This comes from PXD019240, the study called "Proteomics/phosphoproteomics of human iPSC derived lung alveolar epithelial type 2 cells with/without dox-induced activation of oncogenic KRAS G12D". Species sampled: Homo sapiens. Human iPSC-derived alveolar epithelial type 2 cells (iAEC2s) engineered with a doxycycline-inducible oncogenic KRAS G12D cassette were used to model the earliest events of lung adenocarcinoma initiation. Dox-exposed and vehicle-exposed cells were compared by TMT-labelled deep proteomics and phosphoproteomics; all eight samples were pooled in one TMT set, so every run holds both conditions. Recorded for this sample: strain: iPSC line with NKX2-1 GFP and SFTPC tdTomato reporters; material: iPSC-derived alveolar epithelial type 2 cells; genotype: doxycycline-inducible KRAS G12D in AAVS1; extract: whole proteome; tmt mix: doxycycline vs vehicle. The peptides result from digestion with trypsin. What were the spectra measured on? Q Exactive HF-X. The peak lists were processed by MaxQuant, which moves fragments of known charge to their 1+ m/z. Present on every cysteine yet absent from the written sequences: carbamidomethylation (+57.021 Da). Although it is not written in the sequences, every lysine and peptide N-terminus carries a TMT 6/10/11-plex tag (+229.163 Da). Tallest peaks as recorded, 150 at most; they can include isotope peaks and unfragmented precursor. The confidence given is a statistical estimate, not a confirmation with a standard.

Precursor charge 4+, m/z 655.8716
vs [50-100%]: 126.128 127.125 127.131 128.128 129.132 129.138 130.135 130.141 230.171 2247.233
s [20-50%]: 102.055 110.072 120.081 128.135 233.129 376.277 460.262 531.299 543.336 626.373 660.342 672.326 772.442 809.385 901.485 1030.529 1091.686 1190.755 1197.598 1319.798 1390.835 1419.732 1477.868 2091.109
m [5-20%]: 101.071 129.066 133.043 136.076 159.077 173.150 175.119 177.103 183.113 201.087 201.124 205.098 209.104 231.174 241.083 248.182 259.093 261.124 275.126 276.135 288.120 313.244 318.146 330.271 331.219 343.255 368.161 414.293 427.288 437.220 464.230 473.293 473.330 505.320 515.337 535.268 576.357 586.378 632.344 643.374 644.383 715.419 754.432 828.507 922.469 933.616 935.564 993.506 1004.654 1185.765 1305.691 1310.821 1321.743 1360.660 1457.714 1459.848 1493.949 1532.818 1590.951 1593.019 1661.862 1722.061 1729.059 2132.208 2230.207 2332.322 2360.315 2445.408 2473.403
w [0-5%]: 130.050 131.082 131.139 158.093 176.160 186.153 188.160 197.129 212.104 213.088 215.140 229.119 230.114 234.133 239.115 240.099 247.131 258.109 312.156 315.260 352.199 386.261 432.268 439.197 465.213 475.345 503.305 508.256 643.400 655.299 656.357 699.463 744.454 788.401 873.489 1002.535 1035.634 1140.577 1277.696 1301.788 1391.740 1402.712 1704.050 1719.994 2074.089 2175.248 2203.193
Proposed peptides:
- LAETQEEISAEVSAKAEK, very strong, 99%
Error: -0.1 ppm | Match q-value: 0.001 | Source protein: Putative RNA-binding protein Luc7-like 1 (LUC7L, Q9NQ29) | Location: 108-125 | Protein's organism: Homo sapiens | Neutral mass: 2619.457 Da
Identified fragments: 230.171 whole tag | 129.132 reporter ion | 127.131 reporter ion | 128.128 reporter ion | 127.125 reporter ion | 130.135 reporter ion | 126.128 reporter ion | 130.141 reporter ion | 129.138 reporter ion | 1477.868 y10+ | 1091.686 y6+ | 128.135 reporter ion | 543.336 b3+ | 901.485 b6+ | 102.055 immonium E | 1030.529 b7+ | 1190.755 y7+ | 1319.798 y8+ | 772.442 b5+ | 376.277 y1+ | 626.373 b4-H2O+ | 1390.835 y9+ | 644.383 b4+ | 1004.654 y5+ | 414.293 b2+ | 101.071 immonium Q | 576.357 y3+ | 343.255 b1+ | 754.432 b5-H2O+ | 1590.951 y11+ | 933.616 y4+ | 231.174 whole tag 13C | 288.120 internal SAE | 505.320 y2+ | 1459.848 y10-H2O+ | 515.337 a3+ | 1301.788 y8-H2O+ | 1002.535 a7+ | 315.260 a1+ | 131.139 reporter ion | 1719.994 y12+ | 873.489 a6+